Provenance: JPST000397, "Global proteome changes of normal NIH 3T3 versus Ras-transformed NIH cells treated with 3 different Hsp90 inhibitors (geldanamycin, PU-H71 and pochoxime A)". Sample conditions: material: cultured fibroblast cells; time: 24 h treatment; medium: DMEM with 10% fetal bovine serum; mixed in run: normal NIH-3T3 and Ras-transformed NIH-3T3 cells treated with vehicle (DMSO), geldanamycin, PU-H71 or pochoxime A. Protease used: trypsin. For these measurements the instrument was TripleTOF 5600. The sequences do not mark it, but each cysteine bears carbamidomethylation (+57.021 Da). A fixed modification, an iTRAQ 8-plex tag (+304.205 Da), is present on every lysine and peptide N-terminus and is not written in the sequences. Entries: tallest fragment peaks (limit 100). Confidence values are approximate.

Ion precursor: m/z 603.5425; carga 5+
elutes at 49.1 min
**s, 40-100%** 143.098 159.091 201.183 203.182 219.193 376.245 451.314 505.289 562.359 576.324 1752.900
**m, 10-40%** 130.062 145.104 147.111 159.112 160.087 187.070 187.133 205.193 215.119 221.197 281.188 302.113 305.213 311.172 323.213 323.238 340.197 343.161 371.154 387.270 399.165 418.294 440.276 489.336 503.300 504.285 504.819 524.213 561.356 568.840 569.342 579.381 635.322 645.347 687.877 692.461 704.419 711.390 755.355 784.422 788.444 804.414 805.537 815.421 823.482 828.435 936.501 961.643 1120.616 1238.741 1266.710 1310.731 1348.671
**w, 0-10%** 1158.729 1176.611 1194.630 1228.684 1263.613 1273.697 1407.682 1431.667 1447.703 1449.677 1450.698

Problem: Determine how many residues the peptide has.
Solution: The peptide has 19 residues.

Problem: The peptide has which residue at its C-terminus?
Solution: Lysine, i.e. K.

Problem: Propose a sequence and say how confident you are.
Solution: AEAKEEWDADSVLGVLLQK
Confidence: confident

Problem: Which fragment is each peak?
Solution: 451.314 [y1+] | 579.381 [y2+] | 692.461 [y3+] | 805.537 [y4+] | 961.643 [y6+] | 376.245 [b1+] | 505.289 [b2+] | 576.324 [b3+] | 504.819 [b4++] | 569.342 [b5++] | 1266.710 [b6+] | 784.422 [b8++] | 562.359 [y2-NH3+] | 1310.731 [y18-H2O++] | 1273.697 [b18-NH3++] | 159.091 [imm. W] | 305.213 [cleaved tag]

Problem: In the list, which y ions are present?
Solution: y1, y2, y3, y4 and y6.

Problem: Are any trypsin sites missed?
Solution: 1; cleavage was missed after K4.

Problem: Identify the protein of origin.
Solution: Dual specificity protein phosphatase (Dusp9, Q7TNL7), residues 162 to 180; number of other genes with the same peptide: 1.

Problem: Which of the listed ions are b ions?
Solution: b1, b2, b3, b4, b5, b6 and b8.